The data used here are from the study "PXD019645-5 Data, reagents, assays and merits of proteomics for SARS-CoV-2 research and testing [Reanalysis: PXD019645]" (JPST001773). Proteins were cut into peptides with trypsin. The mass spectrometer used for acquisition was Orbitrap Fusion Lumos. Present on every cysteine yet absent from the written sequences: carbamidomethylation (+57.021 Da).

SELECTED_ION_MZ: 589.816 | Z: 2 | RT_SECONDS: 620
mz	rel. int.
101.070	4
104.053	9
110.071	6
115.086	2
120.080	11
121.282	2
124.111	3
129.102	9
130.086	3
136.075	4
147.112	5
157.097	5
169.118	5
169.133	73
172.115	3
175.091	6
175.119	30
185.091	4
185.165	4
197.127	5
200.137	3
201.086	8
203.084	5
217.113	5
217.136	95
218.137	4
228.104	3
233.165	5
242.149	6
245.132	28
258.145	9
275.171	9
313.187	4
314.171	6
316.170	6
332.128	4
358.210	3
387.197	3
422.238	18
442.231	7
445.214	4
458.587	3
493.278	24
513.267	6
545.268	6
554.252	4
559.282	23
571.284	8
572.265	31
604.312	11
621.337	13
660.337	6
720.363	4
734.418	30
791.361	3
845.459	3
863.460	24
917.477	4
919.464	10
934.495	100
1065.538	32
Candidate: IMAELQAFQK, 99%
Chemical formula: C53H87N13O15S
Theoretical neutral mass: 1177.6165 Da
Bonds covered: 9 of 9
Observed mass: 1177.617 Da
Peaks accounted for:
101.070  immonium Q
104.053  immonium M
120.080  immonium F
129.102  y1-H2O
130.086  y1-NH3
147.112  y1
175.091  internal MA-CO
201.086  internal AE
203.084  internal MA
217.136  a2
242.149  internal LQ
245.132  b2
258.145  y2-NH3
275.171  y2
313.187  internal LQA
314.171  internal AEL
316.170  b3
332.128  internal MAE
422.238  y3
442.231  internal AELQ
445.214  b4
493.278  y4
604.312  y5-NH3
621.337  y5
734.418  y6
845.459  y7-H2O
863.460  y7
917.477  y8-NH3
934.495  y8
1065.538  y9